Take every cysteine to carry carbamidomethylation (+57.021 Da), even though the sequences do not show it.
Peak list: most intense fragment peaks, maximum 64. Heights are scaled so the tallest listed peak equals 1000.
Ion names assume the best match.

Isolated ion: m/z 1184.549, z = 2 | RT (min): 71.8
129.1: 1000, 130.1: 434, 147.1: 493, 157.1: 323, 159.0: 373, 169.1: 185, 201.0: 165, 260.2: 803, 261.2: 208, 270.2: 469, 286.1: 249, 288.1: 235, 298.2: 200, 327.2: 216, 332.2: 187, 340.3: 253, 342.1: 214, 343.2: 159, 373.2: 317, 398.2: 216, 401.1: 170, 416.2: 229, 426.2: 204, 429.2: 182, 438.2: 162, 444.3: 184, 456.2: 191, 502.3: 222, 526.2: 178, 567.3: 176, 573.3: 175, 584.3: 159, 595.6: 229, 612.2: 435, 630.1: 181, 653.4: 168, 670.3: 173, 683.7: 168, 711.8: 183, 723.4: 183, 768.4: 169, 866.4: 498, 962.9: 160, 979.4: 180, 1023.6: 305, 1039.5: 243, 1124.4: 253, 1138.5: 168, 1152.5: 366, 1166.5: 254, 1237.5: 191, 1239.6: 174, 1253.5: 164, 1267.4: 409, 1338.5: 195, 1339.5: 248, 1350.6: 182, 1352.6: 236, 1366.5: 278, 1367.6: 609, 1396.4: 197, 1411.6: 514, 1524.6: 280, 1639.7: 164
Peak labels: {"147.1": "y1", "260.2": "y2", "373.2": "y3", "502.3": "y4", "573.3": "y5", "1023.6": "y9", "1411.6": "y12", "1524.6": "y13", "1639.7": "y14", "962.9": "y16^2", "157.1": "b2", "286.1": "b3", "343.2": "b4", "444.3": "b5", "630.1": "b6", "426.2": "b5-H2O", "612.2": "b6-H2O", "129.1": "a2", "416.2": "a5", "159.0": "imm W"}
Match: GVEGTWVDICNNPAMEAEILK with a sodium ion in place of a proton (+21.982 Da) (unlocalised)
Probability: 90%
Protein: Long-chain-fatty-acid--CoA ligase 4 (ACSL4, O60488); Organism: Homo sapiens; Neutral mass: 2367.083 Da

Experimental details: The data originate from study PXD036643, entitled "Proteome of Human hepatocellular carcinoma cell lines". The sample was prepared from Homo sapiens. Sample details: run type: fraction series; strain: HCCLM3; material: cultured cells; health: hepatocellular carcinoma; medium: DMEM with 10% fetal bovine serum; extract: whole-cell lysate tryptic peptides, high-pH reversed-phase fractionated; fraction: 4. Protease: trypsin. Acquired on Q Exactive HF with HCD. Fragment m/z values are accurate only to about 0.5.